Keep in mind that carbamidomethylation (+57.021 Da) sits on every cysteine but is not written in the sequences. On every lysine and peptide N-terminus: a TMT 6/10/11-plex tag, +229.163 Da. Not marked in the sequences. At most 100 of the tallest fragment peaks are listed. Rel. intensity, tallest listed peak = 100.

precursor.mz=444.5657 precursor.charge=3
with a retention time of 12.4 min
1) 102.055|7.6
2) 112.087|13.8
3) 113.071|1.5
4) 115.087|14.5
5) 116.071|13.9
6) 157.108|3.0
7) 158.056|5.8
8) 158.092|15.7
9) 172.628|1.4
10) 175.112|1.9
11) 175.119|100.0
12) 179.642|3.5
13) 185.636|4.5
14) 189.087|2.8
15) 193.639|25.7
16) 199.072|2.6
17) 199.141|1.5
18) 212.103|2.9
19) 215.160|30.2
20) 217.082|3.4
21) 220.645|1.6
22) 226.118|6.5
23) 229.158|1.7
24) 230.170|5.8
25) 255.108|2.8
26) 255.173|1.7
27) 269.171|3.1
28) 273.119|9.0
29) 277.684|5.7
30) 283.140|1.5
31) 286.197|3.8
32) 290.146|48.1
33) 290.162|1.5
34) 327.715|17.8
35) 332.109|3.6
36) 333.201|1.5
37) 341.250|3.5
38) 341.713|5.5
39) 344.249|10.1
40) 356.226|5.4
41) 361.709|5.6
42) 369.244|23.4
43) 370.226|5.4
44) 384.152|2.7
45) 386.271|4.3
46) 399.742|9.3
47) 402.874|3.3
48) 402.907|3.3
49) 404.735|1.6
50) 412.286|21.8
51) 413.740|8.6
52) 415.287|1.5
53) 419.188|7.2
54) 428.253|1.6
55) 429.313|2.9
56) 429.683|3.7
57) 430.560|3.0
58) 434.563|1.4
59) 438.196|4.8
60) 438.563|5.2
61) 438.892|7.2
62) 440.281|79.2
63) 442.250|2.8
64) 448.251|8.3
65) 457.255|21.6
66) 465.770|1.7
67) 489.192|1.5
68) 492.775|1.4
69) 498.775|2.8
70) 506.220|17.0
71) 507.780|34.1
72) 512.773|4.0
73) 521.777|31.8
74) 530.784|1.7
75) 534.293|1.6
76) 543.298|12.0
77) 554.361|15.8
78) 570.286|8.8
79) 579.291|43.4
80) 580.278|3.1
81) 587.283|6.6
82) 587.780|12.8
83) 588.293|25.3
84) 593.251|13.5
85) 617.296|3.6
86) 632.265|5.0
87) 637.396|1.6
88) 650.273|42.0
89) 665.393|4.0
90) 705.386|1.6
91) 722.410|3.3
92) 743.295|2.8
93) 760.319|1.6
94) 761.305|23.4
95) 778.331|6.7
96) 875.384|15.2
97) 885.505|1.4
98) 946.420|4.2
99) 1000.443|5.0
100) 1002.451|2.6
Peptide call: RAPQGSSEDR (confident, 99%)
Mods: only the fixed ones
Monoisotopic mass: 1330.6792 Da
Precursor error: -3.0 ppm
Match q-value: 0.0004
Protein match: Exosome complex component MTR3 (Exosc6, D3ZW38)
Organism: Rattus norvegicus
Order not shown by the fragments: none
Peak identities: Imm-E 102.055 | Imm-R-NH3 112.087 | y1-H2O 157.108 | y1-NH3 158.092 | y1 175.119 | int SE-CO 189.087 | b1++ 193.639 | int SE-H2O 199.072 | int SE 217.082 | b2-NH3++ 220.645 | int PQ 226.118 | b2++ 229.158 | whole tag 230.170 | b3-NH3++ 269.171 | y2-NH3 273.119 | b3++ 277.684 | int PQG 283.140 | y2 290.146 | int SED 332.109 | b4-NH3++ 333.201 | b4++ 341.713 | b5-NH3++ 361.709 | b5++ 370.226 | b1 386.271 | b6-H2O++ 404.735 | b6++ 413.740 | y3 419.188 | a2 429.313 | y8-NH3++ 429.683 | y8++ 438.196 | precursor-H2O+++ 438.563 | precursor-NH3+++ 438.892 | b2-NH3 440.281 | b7-H2O++ 448.251 | b7++ 457.255 | y4-NH3 489.192 | y4 506.220 | b8-H2O++ 512.773 | b8++ 521.777 | b3 554.361 | b9-H2O++ 570.286 | b9++ 579.291 | y5 593.251 | y6-H2O 632.265 | y6 650.273 | b4-NH3 665.393 | b5-NH3 722.410 | y7-H2O 760.319 | y7-NH3 761.305 | y7 778.331 | y8 875.384 | y9 946.420

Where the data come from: This sample is of Rattus norvegicus origin. Peptides were produced with trypsin as the protease. MS instrument: Q Exactive | fragmentation: HCD.